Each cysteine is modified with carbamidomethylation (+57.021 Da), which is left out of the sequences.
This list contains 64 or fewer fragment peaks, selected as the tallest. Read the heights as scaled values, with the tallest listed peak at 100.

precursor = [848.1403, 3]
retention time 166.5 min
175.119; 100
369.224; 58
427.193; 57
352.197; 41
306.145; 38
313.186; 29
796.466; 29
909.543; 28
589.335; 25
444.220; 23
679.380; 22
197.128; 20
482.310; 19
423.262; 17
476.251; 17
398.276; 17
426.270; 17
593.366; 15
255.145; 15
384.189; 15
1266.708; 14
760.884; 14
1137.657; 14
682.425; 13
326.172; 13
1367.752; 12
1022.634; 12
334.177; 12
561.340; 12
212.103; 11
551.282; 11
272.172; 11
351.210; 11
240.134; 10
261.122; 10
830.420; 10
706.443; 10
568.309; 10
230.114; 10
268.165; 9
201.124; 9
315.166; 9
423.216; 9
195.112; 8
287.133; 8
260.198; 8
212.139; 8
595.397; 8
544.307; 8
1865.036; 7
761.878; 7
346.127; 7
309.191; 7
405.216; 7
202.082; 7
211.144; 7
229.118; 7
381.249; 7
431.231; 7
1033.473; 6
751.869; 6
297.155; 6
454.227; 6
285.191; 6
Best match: PPVEQKPGLTQTEDILNSILPPR, almost certain, 99%
Molecular formula: C113H188N30O36
Calculated monoisotopic mass: 2541.3803 Da
Bonds covered: 15 of 22
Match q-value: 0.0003
Ions assigned: 175.119 y1, 195.112 b2, 197.128 int(PV), 201.124 int(SI), 202.082 int(NS), 211.144 int(LP), 212.103 int(TQ-H2O), 229.118 int(VE), 230.114 int(TQ), 255.145 y2-NH3, 268.165 int(PGL), 272.172 y2, 297.155 int(LNS-H2O), 315.166 int(LNS), 326.172 int(PVE), 346.127 int(TED), 352.197 y3-NH3, 369.224 y3, 405.216 b4-H2O, 454.227 int(PVEQ), 482.310 y4, 551.282 b5, 595.397 y5, 679.380 b6, 682.425 y6, 751.869 b14-H2O 2+, 760.884 b14 2+, 796.466 y7, 909.543 y8, 1022.634 y9, 1137.657 y10, 1266.708 y11, 1367.752 y12

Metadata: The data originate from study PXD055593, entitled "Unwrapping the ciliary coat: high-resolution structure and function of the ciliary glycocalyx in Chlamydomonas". The sample derives from Chlamydomonas reinhardtii. Recorded for this sample: strain: M32; genotype: wild type; material: isolated cilia. Proteins were digested with trypsin. MS2 spectra: HCD, acquired on Q Exactive HF.